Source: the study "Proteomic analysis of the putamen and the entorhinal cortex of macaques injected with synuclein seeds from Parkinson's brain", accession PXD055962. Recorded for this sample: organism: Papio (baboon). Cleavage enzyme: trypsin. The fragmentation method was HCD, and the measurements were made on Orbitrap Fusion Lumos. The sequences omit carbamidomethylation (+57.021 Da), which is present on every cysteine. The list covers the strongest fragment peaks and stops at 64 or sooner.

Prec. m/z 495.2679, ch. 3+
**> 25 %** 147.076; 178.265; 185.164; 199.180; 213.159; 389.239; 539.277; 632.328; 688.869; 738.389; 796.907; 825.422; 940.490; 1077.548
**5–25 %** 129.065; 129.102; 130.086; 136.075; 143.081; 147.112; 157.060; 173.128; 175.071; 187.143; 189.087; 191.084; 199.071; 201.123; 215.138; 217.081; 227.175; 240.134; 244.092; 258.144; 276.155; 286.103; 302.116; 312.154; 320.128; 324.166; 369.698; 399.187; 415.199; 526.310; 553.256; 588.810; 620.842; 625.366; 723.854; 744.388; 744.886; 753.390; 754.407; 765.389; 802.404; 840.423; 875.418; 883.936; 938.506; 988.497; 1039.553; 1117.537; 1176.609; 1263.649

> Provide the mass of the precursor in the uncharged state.
1482.782 Da, i.e. (m/z − 1.00728) × 3.

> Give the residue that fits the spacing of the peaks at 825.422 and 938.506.
Between the peaks lies a gap of 113.084, matching leucine or isoleucine (L/I), for which the residue mass is 113.084.

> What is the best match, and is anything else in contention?
LLSMTLSPDLHTR (0.99)

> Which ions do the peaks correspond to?
526.310 = y4 | 738.389 = y6 | 369.698 = y6(2+) | 825.422 = y7 | 938.506 = y8 | 1039.553 = y9 | 227.175 = b2 | 199.180 = a2
Probable co-eluting peptide: VLSSSEISVHWEHVLEK, 4+, precursor 495.51. Ions: 147.112 = y1 | 213.159 = b2 | 276.155 = y2 | 389.239 = y3 | 625.366 = y5 | 754.407 = y6 | 940.490 = y7 | 1077.548 = y8 | 1176.609 = y9 | 1263.649 = y10